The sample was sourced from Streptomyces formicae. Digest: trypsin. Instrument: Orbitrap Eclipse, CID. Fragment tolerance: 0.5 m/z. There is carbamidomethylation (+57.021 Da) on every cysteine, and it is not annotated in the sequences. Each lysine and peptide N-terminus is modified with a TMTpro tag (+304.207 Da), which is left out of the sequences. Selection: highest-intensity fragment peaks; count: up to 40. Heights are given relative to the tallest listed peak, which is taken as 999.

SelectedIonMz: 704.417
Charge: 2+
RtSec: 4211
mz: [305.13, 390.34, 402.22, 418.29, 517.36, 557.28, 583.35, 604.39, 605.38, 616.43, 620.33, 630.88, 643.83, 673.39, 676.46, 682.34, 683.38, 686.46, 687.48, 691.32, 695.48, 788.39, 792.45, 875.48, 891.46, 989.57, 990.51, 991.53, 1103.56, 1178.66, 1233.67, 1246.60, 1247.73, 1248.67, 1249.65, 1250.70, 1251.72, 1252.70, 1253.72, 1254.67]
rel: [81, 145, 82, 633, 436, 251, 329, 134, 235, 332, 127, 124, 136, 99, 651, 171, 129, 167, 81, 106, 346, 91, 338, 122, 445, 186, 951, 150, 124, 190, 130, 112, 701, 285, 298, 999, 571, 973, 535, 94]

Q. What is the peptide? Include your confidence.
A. LVVTASGGPFR (99%)

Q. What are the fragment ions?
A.
- 305.13: y2-NH3+
- 390.34: a1+
- 402.22: y3-NH3+
- 418.29: b1+
- 517.36: b2+
- 616.43: b3+
- 620.33: y6+
- 673.39: y7-H2O+
- 691.32: y7+
- 695.48: precursor-H2O++
- 788.39: b5+
- 792.45: y8+
- 875.48: b6+
- 891.46: y9+
- 989.57: b8+
- 990.51: y10+
- 991.53: y10+ iso1
- 1233.67: b10+

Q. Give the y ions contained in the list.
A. y6, y7, y8, y9 and y10.

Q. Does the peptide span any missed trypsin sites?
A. None.